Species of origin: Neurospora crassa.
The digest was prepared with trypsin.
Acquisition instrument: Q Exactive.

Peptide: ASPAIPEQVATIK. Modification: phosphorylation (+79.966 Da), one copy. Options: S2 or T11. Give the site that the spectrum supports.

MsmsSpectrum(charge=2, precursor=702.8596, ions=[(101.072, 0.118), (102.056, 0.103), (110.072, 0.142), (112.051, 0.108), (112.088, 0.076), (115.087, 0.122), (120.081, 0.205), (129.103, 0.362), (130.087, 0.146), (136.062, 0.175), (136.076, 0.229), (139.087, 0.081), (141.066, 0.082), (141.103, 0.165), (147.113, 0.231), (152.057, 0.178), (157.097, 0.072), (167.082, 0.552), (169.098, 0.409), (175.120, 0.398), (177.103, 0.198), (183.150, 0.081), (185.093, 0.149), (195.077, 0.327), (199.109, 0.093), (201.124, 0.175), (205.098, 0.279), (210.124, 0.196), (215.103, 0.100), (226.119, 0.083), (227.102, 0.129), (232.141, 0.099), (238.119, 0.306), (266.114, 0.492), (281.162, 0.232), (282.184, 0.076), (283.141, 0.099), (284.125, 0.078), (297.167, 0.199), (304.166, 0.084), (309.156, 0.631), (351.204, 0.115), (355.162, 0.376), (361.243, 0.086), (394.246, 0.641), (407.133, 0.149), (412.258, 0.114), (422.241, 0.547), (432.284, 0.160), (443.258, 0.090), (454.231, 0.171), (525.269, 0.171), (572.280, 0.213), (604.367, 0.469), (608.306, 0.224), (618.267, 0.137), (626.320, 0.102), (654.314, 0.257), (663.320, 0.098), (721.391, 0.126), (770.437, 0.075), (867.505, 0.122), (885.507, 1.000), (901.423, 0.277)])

The site that agrees with b4 at 407.133, y4 at 432.284 and y8 at 885.507 is S2 and not T11. Localized to S2: AS[Phospho]PAIPEQVATIK.

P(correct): 99%
Fragment assignments:
m/z 101.07: imm Q
m/z 102.06: imm E
m/z 129.10: y1-18
m/z 130.09: y1-17
m/z 141.07: b2-98
m/z 147.11: y1
m/z 238.12: b3-98
m/z 282.18: PAI internal
m/z 309.16: b4-98
m/z 355.16: PEQ internal
m/z 361.24: y3
m/z 407.13: b4
m/z 422.24: b5-98
m/z 432.28: y4
m/z 443.26: y8^2+
m/z 454.23: PEQV internal
m/z 525.27: PEQVA internal
m/z 626.32: PEQVAT internal
m/z 770.44: y7-18
m/z 867.51: y8-18
m/z 885.51: y8